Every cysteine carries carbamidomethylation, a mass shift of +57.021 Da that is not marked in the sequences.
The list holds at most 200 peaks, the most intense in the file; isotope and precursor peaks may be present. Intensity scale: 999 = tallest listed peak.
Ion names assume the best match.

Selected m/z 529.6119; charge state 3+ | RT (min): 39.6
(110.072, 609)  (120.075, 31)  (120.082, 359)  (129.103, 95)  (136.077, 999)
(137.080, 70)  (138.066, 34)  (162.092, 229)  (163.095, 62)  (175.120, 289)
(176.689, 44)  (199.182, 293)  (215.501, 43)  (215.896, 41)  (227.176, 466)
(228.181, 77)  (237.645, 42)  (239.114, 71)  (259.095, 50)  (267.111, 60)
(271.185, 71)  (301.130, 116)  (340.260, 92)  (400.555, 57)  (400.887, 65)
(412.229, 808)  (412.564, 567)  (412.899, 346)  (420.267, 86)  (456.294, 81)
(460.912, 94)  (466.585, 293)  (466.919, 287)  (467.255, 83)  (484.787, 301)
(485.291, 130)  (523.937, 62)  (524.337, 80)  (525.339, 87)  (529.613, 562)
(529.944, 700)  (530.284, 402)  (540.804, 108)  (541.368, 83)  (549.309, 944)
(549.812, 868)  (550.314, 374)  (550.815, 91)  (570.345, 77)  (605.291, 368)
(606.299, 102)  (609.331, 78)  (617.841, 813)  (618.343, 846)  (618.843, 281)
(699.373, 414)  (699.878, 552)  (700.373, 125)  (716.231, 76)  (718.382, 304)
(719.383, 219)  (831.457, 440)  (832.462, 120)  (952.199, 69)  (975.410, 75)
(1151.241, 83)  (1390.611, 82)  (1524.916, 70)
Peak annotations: 110.072 (H immonium) | 120.082 (F immonium) | 136.077 (Y immonium) | 137.080 (Y immonium M+1) | 162.092 (a1) | 163.095 (a1 M+1) | 175.120 (y1) | 239.114 (int. HE-CO) | 259.095 (int. EE) | 267.111 (int. HE) | 271.185 (y4++) | 301.130 (int. YH) | 412.229 (y10+++) | 412.564 (y10+++ M+1) | 412.899 (y10+++ M+2) | 420.267 (y7++) | 466.585 (y11+++) | 466.919 (y11+++ M+1) | 467.255 (y11+++ M+2) | 484.787 (y8++) | 485.291 (y8++ M+1) | 523.937 (prec-NH3+++) | 524.337 (y4-NH3) | 529.613 (prec+++) | 529.944 (prec+++ M+1) | 530.284 (prec+++ M+2) | 549.309 (y9++) | 549.812 (y9++ M+1) | 550.314 (y9++ M+2) | 550.815 (y9++ M+3) | 609.331 (y10-NH3++) | 617.841 (y10++) | 618.343 (y10++ M+1) | 618.843 (y10++ M+2) | 699.373 (y11++) | 699.878 (y11++ M+1)
Proposed sequence: [Acetyl]-FYHEELNAPIRR (99%)
Molecular formula: C72H107N21O20
Bonds covered: 7 of 11
Protein match: Splicing factor C9orf78 (C9orf78, Q9NZ63)
Location: 227-238

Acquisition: The sample derives from Homo sapiens. enzyme=trypsin. Fragmented using HCD.